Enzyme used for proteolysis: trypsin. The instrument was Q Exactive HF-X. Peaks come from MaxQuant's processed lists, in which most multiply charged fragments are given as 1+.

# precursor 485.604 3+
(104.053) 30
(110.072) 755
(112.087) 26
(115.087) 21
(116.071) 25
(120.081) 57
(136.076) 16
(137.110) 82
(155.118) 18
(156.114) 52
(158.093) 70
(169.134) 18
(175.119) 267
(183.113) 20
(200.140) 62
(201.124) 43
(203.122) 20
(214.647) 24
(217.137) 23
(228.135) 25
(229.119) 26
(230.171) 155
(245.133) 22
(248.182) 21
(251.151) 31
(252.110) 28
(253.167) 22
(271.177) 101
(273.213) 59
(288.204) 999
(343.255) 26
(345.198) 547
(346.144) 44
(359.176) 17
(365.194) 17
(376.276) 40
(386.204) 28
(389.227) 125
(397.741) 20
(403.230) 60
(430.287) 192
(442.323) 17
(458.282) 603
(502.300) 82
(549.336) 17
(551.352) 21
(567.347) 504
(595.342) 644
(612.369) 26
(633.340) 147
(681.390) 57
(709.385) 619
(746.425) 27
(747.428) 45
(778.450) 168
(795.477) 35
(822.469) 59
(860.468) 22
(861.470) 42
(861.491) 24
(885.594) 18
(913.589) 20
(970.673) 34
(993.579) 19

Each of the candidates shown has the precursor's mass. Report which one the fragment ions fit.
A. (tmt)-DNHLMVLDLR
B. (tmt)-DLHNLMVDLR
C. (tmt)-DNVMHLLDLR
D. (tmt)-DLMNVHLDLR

Choice B, (tmt)-DLHNLMVDLR. Counting the matched b and y ions gives 6 for A, 12 for B, 4 for C and 5 for D.

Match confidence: firm, 99%
Peak labels: 104.05 immonium M | 110.07 immonium H | 112.09 immonium R-NH3 | 158.09 y1-NH3 | 175.12 y1 | 200.14 internal NL-CO | 201.12 internal DL-CO | 217.14 internal LM-CO | 228.14 internal NL | 229.12 internal DL | 230.17 tag ion | 245.13 internal LM | 251.15 internal LH | 252.11 internal HN | 271.18 y2-NH3 | 288.20 y2 | 345.20 b1 | 346.14 internal MVD | 359.18 internal NLM | 365.19 internal LHN | 386.20 y3-NH3 | 403.23 y3 | 430.29 a2 | 458.28 b2 | 502.30 y4 | 567.35 a3 | 595.34 b3 | 633.34 y5 | 681.39 a4 | 709.39 b4 | 746.43 y6 | 822.47 b5 | 860.47 y7